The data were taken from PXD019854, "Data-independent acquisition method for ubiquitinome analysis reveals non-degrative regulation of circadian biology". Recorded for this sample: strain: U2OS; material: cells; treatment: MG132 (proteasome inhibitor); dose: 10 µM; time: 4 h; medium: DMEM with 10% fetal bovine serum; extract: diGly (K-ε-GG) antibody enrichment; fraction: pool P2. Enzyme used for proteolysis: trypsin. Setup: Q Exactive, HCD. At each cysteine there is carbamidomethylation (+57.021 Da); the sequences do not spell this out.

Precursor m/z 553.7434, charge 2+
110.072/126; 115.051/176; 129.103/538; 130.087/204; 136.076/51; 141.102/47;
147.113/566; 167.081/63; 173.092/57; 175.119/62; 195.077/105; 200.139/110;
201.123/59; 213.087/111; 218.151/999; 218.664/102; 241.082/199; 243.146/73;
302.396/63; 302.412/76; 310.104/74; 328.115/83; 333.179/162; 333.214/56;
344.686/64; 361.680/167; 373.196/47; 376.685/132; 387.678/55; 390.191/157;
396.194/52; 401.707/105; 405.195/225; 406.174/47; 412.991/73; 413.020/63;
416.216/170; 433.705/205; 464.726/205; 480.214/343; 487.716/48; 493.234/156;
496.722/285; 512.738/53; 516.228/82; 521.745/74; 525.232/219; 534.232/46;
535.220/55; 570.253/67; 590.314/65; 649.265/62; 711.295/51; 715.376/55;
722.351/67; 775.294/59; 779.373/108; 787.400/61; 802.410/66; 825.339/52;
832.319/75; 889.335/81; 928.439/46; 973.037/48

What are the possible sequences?
- (-17.03)-QESGK(+114.04)M(+15.99)DAK, 0.99

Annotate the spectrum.
- y1-H2O, 129.10
- y1-NH3, 130.09
- y1, 147.11
- y2-H2O, 200.14
- y2-NH3, 201.12
- a2, 213.09
- y2, 218.15
- b2, 241.08
- b3-H2O, 310.10
- b3, 328.12
- y3, 333.18
- y5++, 361.68
- y6++, 390.19
- y7-CH4SO++, 401.71
- y4-CH4SO, 416.22
- y7++, 433.71
- y4, 480.21
- precursor-CH4SO++, 521.75
- internal-SGK(+114.04)M(+15.99), 534.23
- y6-CH4SO, 715.38
- y5, 722.35
- y6, 779.37
- y7-CH4SO, 802.41
- b7-CH4SO, 825.34
- b7, 889.34

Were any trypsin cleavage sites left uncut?
Zero missed sites.